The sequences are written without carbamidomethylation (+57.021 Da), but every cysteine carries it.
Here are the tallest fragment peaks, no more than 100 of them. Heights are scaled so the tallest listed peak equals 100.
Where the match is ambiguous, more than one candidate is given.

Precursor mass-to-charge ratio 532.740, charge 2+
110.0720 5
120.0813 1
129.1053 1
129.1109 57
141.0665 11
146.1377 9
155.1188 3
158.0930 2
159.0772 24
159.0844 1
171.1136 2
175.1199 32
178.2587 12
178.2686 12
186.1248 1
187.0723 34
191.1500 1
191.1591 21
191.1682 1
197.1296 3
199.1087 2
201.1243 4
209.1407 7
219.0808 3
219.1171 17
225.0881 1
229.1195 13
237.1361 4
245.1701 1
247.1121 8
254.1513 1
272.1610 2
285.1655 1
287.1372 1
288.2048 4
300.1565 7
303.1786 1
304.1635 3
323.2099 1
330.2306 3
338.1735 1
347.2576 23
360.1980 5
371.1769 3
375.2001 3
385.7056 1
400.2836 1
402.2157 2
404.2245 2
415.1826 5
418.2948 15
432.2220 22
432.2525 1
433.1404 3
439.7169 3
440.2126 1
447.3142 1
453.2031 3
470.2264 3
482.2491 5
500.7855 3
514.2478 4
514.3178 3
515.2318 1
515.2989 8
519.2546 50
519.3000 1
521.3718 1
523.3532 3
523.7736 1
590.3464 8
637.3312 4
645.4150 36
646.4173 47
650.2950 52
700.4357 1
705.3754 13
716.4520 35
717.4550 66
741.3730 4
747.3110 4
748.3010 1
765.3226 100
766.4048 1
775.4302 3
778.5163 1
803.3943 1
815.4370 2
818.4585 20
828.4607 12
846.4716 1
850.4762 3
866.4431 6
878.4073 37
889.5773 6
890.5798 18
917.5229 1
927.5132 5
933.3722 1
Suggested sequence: GEIDMSGAER
Chance of being right: 99%
Mods: none
Chemical formula: C41H69N13O18S
Calculated monoisotopic mass: 1063.4604 Da
Explained intensity: 38%
Bond coverage: 8 of 9
Source protein: Probable molecular chaperone protein, DnaJ family (RHE_PB00097, Q2K225)
Organism: Rhizobium etli
Order not shown by the fragments: G1-E2
Assignments: 765.32 = y7; 650.30 = y6; 519.25 = y5; 878.41 = y8; 187.07 = b2; 175.12 = y1; 159.08 = a2; 432.22 = y4; 300.16 = b3; 415.18 = b4; 747.31 = y7-H2O; 375.20 = y3; 304.16 = y2; 272.16 = a3; 158.09 = y1-NH3; 287.14 = y2-NH3; 748.30 = y7-NH3

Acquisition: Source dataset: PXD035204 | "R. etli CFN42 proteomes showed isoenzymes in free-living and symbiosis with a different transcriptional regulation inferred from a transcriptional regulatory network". The sample is from Rhizobium etli CFN 42. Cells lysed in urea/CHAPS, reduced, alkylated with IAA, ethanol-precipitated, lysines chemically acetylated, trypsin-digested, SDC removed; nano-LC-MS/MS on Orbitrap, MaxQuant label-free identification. The digestion used trypsin. Instrument = LTQ; fragmentation = HCD.